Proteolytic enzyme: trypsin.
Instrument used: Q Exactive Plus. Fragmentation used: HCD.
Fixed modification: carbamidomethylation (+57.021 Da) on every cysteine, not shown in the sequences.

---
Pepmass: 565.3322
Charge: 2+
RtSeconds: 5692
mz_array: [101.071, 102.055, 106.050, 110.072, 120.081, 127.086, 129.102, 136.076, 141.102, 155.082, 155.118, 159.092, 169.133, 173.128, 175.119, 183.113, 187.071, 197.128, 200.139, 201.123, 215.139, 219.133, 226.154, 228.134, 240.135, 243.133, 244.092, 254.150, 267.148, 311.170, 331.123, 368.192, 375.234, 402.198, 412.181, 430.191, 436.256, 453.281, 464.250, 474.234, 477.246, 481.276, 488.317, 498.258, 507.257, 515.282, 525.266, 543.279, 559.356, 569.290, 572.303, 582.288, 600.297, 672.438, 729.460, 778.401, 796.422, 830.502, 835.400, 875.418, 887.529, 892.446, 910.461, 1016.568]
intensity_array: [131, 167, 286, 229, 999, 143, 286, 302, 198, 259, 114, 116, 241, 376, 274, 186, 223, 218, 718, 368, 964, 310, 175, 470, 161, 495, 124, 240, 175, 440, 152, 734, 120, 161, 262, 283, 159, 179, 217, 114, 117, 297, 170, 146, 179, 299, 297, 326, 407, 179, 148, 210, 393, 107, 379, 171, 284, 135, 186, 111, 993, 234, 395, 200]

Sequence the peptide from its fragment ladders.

The precursor has m/z 565.3322 and charge 2+, which gives a neutral mass of 1128.650 Da.

y ladder, read from the C-terminal end, beginning with water plus a proton (19.018):
y1 175.119: +156.101 = R
y3 375.234: +200.115 = possibly L/I + S, or T + V
y4 488.317: +113.083 = L/I
y5 559.356: +71.039 = A
y6 672.438: +113.082 = L/I
y7 729.460: +57.022 = G
y8 830.502: +101.042 = T
y9 887.529: +57.027 = G
y10 1016.568: +129.039 = E
Remainder from the last y ion to MH+: 113.09 = L/I

Sequence with mass gaps: LEGTGLAL<200.115>R. Each L may be isoleucine.

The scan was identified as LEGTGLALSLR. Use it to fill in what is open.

- SL: calculated 200.116, observed 200.115
The whole peptide comes to 1128.650 Da, against 1128.650 measured.

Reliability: 99%
What each peak is: y1 at 175.119; y3 at 375.234; y4 at 488.317; y5 at 559.356; y6 at 672.438; y7 at 729.460; y8 at 830.502; y9 at 887.529; y10 at 1016.568; b2 at 243.133; a2 at 215.139; Imm-E at 102.055